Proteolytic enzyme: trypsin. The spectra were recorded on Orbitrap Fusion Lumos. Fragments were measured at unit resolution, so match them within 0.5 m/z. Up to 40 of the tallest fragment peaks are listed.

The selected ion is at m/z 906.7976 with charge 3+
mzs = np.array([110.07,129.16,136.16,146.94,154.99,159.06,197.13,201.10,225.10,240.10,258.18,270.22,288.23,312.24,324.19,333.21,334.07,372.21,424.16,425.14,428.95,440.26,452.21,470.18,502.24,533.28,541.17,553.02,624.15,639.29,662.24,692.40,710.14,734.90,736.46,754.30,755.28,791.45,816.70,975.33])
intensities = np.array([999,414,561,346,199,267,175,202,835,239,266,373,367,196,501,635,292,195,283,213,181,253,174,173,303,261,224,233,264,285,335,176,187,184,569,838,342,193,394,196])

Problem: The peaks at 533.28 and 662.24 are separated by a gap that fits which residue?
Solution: The gap comes to 128.96. The residue that fits is glutamate (E), residue mass 129.04.

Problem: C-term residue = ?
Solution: Lysine (K)

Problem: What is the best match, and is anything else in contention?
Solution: HSFGPLDYESLQQELALKETVWK
Match confidence: confident

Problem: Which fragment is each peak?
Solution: 110.07 immonium H, 129.16 y1-H2O, 136.16 immonium Y, 146.94 y1, 159.06 immonium W, 197.13 a2, 225.10 b2, 333.21 y2, 372.21 b3, 452.21 y7^2, 533.28 y4, 624.15 b11^2, 639.29 b6, 662.24 y5, 754.30 b7, 755.28 b7 13C, 816.70 b14^2

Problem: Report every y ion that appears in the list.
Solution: y1, y2, y4, y5 and y7.

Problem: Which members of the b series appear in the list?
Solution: b2, b3, b6, b7, b11 and b14.

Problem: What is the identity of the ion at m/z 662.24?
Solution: The peak at m/z 662.24 is the ion y5, which here means the last 5 residues (ETVWK), charge 1+.

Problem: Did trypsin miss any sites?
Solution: The missed-cleavage count is 1, with no cut after K18.